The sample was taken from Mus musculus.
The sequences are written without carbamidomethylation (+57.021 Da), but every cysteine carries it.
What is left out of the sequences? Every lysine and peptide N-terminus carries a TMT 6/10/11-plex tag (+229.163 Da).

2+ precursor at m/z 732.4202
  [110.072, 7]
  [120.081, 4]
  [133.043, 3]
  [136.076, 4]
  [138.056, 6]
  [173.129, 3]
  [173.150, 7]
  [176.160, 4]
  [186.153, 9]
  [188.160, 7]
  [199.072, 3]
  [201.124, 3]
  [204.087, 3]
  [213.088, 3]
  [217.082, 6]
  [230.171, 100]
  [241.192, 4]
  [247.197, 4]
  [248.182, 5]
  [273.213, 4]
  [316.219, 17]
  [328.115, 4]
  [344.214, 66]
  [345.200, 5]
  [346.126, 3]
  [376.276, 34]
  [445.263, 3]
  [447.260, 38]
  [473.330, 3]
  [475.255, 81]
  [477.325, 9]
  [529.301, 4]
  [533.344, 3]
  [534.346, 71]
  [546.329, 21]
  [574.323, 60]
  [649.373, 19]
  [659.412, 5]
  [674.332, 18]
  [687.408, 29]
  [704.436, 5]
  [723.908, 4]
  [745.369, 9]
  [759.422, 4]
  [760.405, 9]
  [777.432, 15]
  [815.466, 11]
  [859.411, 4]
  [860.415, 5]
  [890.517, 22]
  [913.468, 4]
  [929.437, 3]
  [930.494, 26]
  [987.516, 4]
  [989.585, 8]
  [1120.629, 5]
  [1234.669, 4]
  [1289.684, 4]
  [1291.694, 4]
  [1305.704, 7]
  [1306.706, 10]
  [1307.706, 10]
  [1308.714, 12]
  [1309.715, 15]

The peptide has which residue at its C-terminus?
Lysine, written K.

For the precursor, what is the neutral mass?
Using (m/z − 1.00728) × 2, the mass is 1462.826 Da.

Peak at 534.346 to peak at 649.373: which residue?
Gap 115.027: asparagine (N) with deamidation, residue mass 115.027.

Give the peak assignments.
y(1) 376.276, y(2) 477.325, y(3) 534.346, y(4) 649.373, y(5) 777.432, y(6) 890.517, y(7) 989.585, y(8) 1120.629, b(1) 344.214, b(2) 475.255, b(3) 574.323, b(4) 687.408, b(5) 815.466, b(6) 930.494, b(7) 987.516, y(5)-H2O 759.422, y(5)-NH3 760.405, b(6)-NH3 913.468, a(1) 316.219, a(2) 447.260, a(3) 546.329, a(4) 659.412, p-NH3²⁺ 723.908, whole tag 230.171

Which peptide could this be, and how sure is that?
NMVLQN(deam)GTK
Confidence: 99%

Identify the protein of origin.
Lysosome membrane protein 2 (Scarb2, O35114), residues 40 to 48.